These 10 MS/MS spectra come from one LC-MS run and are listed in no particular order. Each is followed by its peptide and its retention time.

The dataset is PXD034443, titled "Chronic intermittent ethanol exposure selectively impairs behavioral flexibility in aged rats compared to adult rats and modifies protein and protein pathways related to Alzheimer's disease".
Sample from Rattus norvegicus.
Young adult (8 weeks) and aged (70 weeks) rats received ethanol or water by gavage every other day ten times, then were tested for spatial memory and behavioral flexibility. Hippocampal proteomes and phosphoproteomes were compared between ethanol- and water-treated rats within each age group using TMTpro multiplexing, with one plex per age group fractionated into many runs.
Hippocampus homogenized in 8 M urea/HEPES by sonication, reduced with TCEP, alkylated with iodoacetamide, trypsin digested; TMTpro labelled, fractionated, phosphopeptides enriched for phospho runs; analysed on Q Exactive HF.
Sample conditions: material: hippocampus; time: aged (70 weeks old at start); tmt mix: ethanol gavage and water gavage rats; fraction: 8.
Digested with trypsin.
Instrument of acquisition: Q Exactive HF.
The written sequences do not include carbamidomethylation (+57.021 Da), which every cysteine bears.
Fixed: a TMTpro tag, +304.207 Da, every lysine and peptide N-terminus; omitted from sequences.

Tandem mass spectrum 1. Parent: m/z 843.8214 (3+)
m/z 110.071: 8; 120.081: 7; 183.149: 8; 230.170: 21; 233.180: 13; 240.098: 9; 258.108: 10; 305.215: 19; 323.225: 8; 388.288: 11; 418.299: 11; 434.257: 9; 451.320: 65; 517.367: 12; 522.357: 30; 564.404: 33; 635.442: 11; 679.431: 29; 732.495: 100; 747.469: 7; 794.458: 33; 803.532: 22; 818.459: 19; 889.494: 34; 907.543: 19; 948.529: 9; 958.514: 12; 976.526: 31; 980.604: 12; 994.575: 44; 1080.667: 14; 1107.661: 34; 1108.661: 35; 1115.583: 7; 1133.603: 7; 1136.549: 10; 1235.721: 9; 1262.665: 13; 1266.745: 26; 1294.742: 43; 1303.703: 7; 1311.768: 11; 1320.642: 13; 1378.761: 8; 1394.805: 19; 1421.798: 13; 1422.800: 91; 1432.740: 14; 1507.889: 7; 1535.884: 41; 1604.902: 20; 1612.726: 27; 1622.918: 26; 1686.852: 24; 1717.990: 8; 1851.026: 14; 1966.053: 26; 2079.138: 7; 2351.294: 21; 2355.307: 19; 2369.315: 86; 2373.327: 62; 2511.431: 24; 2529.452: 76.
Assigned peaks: y1 (451.320); y2 (564.404); y3 (679.431); y4 (794.458); y5 (907.543); y6 (994.575); y7 (1107.661); y8 (1235.721); y9 (1421.798); b1 (434.257); b3 (980.604); b4 (1108.661); b5 (1294.742); b6 (1422.800); b7 (1535.884); b8 (1622.918); b10 (1851.026); b11 (1966.053); b12 (2079.138); b8-H2O (1604.902); b9-H2O (1717.990); a4 (1080.667); a5 (1266.745); a6 (1394.805); a7 (1507.889); prec (2529.452); whole tag (305.215)
Candidate: EKNQWQLSLDDLK (very high, 99%)
tR = 74.8 min

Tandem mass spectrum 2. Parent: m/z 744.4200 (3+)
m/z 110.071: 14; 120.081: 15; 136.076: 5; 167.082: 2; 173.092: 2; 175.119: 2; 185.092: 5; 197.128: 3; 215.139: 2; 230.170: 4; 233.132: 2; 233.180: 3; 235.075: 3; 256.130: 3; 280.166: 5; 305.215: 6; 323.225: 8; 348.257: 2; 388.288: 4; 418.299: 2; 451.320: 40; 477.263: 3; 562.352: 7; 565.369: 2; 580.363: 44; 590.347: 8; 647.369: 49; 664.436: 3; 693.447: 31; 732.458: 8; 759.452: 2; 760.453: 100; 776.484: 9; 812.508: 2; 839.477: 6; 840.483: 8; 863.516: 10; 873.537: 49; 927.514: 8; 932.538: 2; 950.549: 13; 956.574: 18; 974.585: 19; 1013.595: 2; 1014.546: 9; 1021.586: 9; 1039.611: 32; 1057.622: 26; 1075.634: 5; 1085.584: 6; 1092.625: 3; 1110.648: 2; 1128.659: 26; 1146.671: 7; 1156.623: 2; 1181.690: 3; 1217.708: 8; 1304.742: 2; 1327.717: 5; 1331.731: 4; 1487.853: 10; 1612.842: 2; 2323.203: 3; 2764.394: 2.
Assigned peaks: y1 (451.320); y2 (580.363); y3 (693.447); y4 (840.483); y5 (927.514); y6 (1014.546); y7 (1085.584); y8 (1156.623); b2 (477.263); b3 (590.347); b4 (647.369); b5 (760.453); b6 (873.537); b7 (974.585); b8 (1075.634); b9 (1146.671); b10 (1217.708); b11 (1304.742); y4-CH4SO (776.484); y5-CH4SO (863.516); y6-CH4SO (950.549); y7-CH4SO (1021.586); y8-CH4SO (1092.625); b7-H2O (956.574); b8-H2O (1057.622); b9-H2O (1128.659); a3 (562.352); a5 (732.458); internal TA (173.092); internal LT-H2O (197.128); internal LT (215.139); internal SM[Oxidation] (235.075); whole tag (305.215)
Candidate: DGLGILTTAASSM[Oxidation]LEK (very high, 99%)
tR = 85.0 min

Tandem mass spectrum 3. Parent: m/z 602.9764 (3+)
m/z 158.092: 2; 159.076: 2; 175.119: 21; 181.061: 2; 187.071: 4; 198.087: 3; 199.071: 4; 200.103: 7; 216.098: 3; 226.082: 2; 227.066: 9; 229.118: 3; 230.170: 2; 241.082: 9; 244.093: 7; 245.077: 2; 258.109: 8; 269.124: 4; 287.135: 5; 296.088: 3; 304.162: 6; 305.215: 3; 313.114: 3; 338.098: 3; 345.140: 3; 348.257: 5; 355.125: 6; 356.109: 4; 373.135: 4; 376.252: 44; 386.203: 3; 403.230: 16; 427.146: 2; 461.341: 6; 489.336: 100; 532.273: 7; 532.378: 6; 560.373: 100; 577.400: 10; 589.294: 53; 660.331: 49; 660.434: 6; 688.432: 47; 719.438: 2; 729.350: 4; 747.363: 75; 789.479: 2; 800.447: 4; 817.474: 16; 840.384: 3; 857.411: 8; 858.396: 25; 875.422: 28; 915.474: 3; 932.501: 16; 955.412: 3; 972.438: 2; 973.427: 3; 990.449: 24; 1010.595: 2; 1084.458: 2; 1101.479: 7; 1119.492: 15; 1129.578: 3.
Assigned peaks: y1 (175.119); y2 (304.162); y3 (403.230); y4 (532.273); y5 (589.294); y6 (660.331); y7 (747.363); y8 (875.422); y9 (990.449); y10 (1119.492); b1 (376.252); b2 (489.336); b3 (560.373); b4 (688.432); b5 (817.474); b6 (932.501); y1-NH3 (158.092); y2-NH3 (287.135); y3-NH3 (386.203); y7-H2O (729.350); y8-H2O (857.411); y8-NH3 (858.396); y9-H2O (972.438); y9-NH3 (973.427); y10-H2O (1101.479); b5-NH3 (800.447); b6-NH3 (915.474); b8-H2O (1129.578); a1 (348.257); a2 (461.341); a3 (532.378); a4 (660.434); a5 (789.479); internal SA (159.076); internal GE (187.071); internal QS-H2O (198.087); internal AQ (200.103); internal QS (216.098); internal ED-H2O (227.066); internal EV (229.118); internal DQ (244.093); internal ED (245.077); internal QE (258.109); internal SAGE (345.140); internal QED-H2O (355.125); internal QED (373.135); whole tag (305.215)
Candidate: ALAQEDQSAGEVER (very high, 99%)
tR = 36.6 min

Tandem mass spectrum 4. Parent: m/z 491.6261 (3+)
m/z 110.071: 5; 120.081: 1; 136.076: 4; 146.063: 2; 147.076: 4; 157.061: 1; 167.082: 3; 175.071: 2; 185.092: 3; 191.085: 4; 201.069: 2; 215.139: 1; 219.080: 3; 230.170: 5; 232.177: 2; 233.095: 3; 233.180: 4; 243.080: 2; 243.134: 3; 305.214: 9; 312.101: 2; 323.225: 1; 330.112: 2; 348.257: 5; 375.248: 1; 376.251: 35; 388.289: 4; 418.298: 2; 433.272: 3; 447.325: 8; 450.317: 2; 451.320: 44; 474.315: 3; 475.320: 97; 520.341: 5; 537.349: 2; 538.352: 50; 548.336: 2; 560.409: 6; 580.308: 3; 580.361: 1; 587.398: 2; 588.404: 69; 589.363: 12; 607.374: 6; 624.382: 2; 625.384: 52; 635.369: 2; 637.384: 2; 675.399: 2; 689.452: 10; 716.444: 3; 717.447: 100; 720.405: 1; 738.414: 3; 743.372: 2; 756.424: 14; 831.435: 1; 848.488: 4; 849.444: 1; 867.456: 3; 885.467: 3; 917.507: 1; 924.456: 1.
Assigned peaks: y1 (451.320); y2 (538.352); y3 (625.384); y4 (756.424); y5 (885.467); b1 (376.251); b2 (475.320); b3 (588.404); b4 (717.447); b5 (848.488); y2-H2O (520.341); y3-H2O (607.374); y4-H2O (738.414); y5-H2O (867.456); b6-H2O (917.507); a1 (348.257); a2 (447.325); a3 (560.409); a4 (689.452); internal SS-CO (147.076); internal SS-H2O (157.061); internal SS (175.071); internal MS-CO (191.085); internal MS-H2O (201.069); internal IE-CO (215.139); internal MS (219.080); internal IE (243.134); whole tag (305.214)
Candidate: AVIEMSSK (very high, 99%)
tR = 54.9 min

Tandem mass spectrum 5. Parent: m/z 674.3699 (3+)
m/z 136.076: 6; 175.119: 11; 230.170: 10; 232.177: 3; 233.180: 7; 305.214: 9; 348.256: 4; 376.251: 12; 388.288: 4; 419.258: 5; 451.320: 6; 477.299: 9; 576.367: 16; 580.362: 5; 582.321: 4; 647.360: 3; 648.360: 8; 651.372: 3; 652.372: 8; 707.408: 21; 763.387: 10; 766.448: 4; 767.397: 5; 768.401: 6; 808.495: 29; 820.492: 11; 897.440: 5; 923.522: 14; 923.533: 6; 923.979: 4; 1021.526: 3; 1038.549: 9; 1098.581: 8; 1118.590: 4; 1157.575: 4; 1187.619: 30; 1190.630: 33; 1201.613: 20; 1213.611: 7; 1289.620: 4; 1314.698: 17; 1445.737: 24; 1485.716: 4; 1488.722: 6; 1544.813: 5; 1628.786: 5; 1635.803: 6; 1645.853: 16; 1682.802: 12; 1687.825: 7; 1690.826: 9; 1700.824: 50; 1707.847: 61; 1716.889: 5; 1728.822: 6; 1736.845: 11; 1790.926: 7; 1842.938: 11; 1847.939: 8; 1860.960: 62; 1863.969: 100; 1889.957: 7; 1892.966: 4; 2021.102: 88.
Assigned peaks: y1 (175.119); y4 (808.495); y5 (923.522); y6 (1038.549); y7 (1201.613); y8 (1314.698); y9 (1445.737); y10 (1544.813); y11 (1645.853); b1 (376.251); b2 (477.299); b3 (576.367); b4 (707.408); b5 (820.492); b7 (1098.581); b8 (1213.611); y6-NH3 (1021.526); a1 (348.256); prec (2021.102); imm Y (136.076); whole tag (305.214)
Candidate: ATVMLYDDSNKR (very high, 99%)
tR = 49.8 min

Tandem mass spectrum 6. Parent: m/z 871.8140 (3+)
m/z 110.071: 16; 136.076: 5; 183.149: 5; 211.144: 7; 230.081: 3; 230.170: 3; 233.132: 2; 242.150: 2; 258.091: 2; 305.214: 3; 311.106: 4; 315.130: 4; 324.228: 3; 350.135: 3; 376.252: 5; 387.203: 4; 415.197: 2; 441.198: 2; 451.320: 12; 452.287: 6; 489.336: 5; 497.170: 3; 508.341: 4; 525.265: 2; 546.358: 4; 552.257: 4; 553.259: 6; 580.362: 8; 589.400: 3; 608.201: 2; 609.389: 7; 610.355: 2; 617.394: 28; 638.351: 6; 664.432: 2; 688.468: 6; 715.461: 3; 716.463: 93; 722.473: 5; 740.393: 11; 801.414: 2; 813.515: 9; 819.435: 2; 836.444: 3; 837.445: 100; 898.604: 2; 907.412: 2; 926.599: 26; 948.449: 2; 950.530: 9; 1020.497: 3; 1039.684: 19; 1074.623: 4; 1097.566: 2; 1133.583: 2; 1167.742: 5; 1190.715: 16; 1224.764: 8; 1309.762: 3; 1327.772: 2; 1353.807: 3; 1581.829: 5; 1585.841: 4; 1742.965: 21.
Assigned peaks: y1 (451.320); y2 (580.362); y3 (740.393); y4 (837.445); y5 (950.530); y6 (1097.566); b1 (376.252); b2 (489.336); b3 (546.358); b4 (617.394); b5 (716.463); b6 (813.515); b7 (926.599); b8 (1039.684); b9 (1167.742); b10 (1224.764); b11 (1353.807); y4-H2O (819.435); a4 (589.400); a5 (688.468); a7 (898.604); internal PL-CO (183.149); internal PL (211.144); internal IQ (242.150); internal PC (258.091); internal YM[Oxidation] (311.106); internal QGE (315.130); internal PLI (324.228); internal GEY (350.135); internal PLIQ (452.287); internal GEYM[Oxidation] (497.170); internal PLIQGE (638.351); imm Y (136.076); whole tag (305.214)
Candidate: AIGAVPLIQGEYM[Oxidation]IPCEK (very high, 99%)
tR = 87.5 min

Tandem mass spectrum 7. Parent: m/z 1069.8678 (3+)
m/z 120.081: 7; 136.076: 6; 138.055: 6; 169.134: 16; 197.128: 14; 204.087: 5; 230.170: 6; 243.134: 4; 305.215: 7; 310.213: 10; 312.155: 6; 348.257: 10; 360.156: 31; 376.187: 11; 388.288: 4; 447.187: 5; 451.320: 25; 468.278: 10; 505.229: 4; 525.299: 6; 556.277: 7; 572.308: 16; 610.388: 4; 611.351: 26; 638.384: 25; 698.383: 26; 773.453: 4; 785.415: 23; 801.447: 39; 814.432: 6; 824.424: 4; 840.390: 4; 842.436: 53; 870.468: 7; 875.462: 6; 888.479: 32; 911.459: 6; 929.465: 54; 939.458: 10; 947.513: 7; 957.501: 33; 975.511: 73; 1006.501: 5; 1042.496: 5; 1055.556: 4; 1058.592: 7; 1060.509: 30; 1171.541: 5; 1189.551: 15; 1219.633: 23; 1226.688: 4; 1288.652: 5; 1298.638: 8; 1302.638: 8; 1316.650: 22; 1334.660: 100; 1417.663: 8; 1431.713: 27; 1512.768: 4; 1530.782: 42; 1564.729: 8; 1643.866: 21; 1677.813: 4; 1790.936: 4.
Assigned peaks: y1 (451.320); y2 (611.351); y3 (698.383); y4 (785.415); y5 (842.436); y6 (929.465); y7 (1060.509); y8 (1189.551); y9 (1302.638); y10 (1417.663); y11 (1564.729); y12 (1677.813); b1 (468.278); b2 (525.299); b3 (638.384); b4 (801.447); b5 (888.479); b6 (975.511); b8 (1219.633); b9 (1334.660); b10 (1431.713); b11 (1530.782); b12 (1643.866); b13 (1790.936); y5-H2O (824.424); y6-H2O (911.459); y7-H2O (1042.496); y8-H2O (1171.541); b5-H2O (870.468); b6-H2O (957.501); b9-H2O (1316.650); b11-H2O (1512.768); a3 (610.388); a4 (773.453); a6 (947.513); internal PV-CO (169.134); internal PV (197.128); internal LE (243.134); internal PVL (310.213); internal DPV (312.155); internal PFD (360.156); internal LFD (376.187); internal SPFD (447.187); internal FDLE (505.229); internal PFDPV (556.277); internal PVLFD (572.308); imm F (120.081); imm Y (136.076); whole tag (305.215)
Candidate: YGLYSSPFDPVLFDLEMSGSSCK (very high, 99%)
tR = 103.7 min

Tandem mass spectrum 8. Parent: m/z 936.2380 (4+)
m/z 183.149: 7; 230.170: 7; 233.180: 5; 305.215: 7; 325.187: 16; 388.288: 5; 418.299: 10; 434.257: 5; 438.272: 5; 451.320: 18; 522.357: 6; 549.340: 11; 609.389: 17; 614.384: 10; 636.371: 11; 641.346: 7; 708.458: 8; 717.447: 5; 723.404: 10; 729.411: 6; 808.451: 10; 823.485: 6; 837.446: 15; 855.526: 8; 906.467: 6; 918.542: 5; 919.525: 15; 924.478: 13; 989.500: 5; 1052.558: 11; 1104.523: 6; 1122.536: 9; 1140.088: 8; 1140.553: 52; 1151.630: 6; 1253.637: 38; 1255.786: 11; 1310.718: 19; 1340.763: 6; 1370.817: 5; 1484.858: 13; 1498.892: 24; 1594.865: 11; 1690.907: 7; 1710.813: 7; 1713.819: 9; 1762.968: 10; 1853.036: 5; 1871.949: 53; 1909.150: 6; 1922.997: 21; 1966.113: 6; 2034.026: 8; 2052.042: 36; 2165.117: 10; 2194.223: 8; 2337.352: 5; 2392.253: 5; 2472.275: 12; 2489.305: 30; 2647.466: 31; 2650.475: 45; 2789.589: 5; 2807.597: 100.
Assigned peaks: y1 (451.320); y2 (522.357); y3 (609.389); y4 (708.458); y5 (823.485); y6 (1255.786); y7 (1370.817); y8 (1484.858); y9++ (808.451); y10 (1762.968); y11 (1922.997); y12 (2052.042); y13 (2165.117); y14++ (1140.088); y15 (2392.253); y16 (2489.305); b1 (418.299); b2 (549.340); b3 (636.371); b4 (723.404); b5 (837.446); b6 (924.478); b8 (1140.553); b9 (1253.637); b13 (1690.907); y12-H2O (2034.026); y16-NH3 (2472.275); b8-H2O (1122.536); internal PLN (325.187); internal LPLN (438.272); whole tag (305.215)
Candidate: LMSSNSTDLPLNIECFMNDKDVSAK (very high, 99%)
tR = 92.9 min

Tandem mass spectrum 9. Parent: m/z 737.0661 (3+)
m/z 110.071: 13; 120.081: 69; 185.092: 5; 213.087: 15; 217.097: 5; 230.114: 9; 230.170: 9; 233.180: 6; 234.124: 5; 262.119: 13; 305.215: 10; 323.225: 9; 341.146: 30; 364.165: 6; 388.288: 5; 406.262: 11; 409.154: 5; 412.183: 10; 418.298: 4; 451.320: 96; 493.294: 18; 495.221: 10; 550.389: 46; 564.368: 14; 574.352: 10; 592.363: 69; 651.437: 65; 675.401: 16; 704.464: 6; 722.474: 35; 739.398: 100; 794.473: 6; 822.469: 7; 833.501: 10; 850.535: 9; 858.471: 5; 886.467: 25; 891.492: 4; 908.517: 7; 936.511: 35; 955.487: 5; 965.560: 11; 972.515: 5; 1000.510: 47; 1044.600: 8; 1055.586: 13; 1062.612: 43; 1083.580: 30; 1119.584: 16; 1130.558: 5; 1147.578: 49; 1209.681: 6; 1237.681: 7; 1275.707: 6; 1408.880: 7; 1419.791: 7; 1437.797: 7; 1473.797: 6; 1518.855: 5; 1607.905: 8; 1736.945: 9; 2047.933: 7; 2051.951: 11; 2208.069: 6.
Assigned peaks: y1 (451.320); y2 (550.389); y3 (651.437); y4 (722.474); y5 (850.535); y6 (965.560); y7 (1062.612); y8 (1209.681); b1 (406.262); b2 (493.294); b3 (592.363); b4 (739.398); b5 (886.467); b6 (1000.510); b7 (1147.578); y4-H2O (704.464); y5-NH3 (833.501); y7-H2O (1044.600); b3-H2O (574.352); b4-CH4SO (675.401); b5-CH4SO (822.469); b6-CH4SO (936.511); b7-CH4SO (1083.580); b7-NH3 (1130.558); a3 (564.368); a5 (858.471); a6 (972.515); a7 (1119.584); internal PD-CO (185.092); internal PD (213.087); internal FN-CO (234.124); internal FN (262.119); internal PDQ (341.146); internal M[Oxidation]FN (409.154); internal PDQA (412.183); imm F (120.081); whole tag (305.215)
Candidate: TSVM[Oxidation]FNFPDQATVK (very high, 99%)
tR = 75.6 min

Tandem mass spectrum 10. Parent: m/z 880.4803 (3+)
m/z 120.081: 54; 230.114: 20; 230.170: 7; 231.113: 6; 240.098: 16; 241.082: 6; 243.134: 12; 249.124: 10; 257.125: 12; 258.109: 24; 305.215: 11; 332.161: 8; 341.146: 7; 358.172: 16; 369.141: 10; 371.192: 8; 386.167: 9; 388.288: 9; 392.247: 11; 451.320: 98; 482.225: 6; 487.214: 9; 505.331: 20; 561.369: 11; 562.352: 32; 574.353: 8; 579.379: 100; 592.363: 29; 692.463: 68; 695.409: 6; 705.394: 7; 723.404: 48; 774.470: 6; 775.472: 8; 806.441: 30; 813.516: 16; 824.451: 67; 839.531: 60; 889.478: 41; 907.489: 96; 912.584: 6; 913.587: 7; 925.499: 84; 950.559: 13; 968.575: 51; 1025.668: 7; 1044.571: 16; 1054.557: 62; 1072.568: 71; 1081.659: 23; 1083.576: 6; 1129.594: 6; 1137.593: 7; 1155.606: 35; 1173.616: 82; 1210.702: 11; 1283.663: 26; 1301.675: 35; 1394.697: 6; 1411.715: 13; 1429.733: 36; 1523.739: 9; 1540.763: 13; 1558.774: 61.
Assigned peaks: y1 (451.320); y2 (579.379); y3 (692.463); y4 (839.531); y5 (968.575); y6 (1081.659); y7 (1210.702); b1 (392.247); b2 (505.331); b3 (592.363); b4 (723.404); b5 (824.451); b6 (925.499); b7 (1072.568); b8 (1173.616); b9 (1301.675); b10 (1429.733); b11 (1558.774); y2-H2O (561.369); y2-NH3 (562.352); y5-H2O (950.559); b3-H2O (574.353); b4-H2O (705.394); b5-H2O (806.441); b6-H2O (907.489); b7-H2O (1054.557); b8-H2O (1155.606); b9-H2O (1283.663); b10-H2O (1411.715); b11-H2O (1540.763); a4 (695.409); a7 (1044.571); internal TQ (230.114); internal TF-H2O (231.113); internal QE-H2O (240.098); internal EI (243.134); internal TF (249.124); internal QQ (257.125); internal QE (258.109); internal TQQ (358.172); internal QEI (371.192); internal QQE (386.167); internal TQQE (487.214); imm F (120.081); whole tag (305.215)
Candidate: SISMTTFTQQEIEFLQK (very high, 99%)
tR = 94.5 min